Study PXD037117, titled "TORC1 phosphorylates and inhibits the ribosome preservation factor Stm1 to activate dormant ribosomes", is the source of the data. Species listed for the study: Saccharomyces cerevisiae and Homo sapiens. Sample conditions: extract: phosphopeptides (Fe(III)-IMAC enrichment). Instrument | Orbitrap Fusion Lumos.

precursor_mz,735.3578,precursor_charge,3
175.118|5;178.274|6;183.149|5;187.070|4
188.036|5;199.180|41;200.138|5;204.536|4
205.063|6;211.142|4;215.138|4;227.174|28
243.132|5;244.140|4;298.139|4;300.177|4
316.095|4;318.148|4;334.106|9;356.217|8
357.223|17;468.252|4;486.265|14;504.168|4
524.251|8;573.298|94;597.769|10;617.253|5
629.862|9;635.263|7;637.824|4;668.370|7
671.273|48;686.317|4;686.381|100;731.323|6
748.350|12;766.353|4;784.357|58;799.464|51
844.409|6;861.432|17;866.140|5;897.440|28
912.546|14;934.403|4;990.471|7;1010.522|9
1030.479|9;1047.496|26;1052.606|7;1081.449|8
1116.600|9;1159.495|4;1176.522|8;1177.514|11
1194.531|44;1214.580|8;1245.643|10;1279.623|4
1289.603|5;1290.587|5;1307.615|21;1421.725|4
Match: LLEYDNIEGM(+15.99)ILLSELS(+79.97)R
P(correct): 99%
Also possible: -
Modified residues: oxidation on M10 and phosphorylation on S17 | Theoretical neutral mass: 2203.0484 Da | Precursor error: +1.5 ppm | Bond coverage: 11 of 17 | Stretches of unproven order: Y4-N6, S14-S17
Interpreted peaks: 175.12 [y1] | 187.07 [int(EG)] | 199.18 [a2] | 205.06 [int(GM(+15.99))] | 215.14 [int(LE-CO)] | 227.17 [b2] | 243.13 [int(LE)] | 244.14 [y2-H3PO4] | 316.10 [int(EGM(+15.99)-H2O)] | 318.15 [int(GM(+15.99)I)] | 334.11 [int(EGM(+15.99))] | 356.22 [b3] | 357.22 [y3-H3PO4] | 486.27 [y4-H3PO4] | 573.30 [y5-H3PO4] | 671.27 [y5] | 686.38 [y6-H3PO4] | 731.32 [b6-NH3] | 748.35 [b6] | 766.35 [y6-H2O] | 784.36 [y6] | 799.46 [y7-H3PO4] | 844.41 [b7-NH3] | 861.43 [b7] | 897.44 [y7] | 912.55 [y8-H3PO4] | 990.47 [b8] | 1010.52 [y8] | 1047.50 [b9] | 1116.60 [y10-H3PO4] | 1176.52 [b10-H2O] | 1177.51 [b10-NH3] | 1194.53 [b10] | 1214.58 [y10] | 1245.64 [y11-H3PO4] | 1279.62 [a11] | 1289.60 [b11-H2O] | 1290.59 [b11-NH3] | 1307.62 [b11]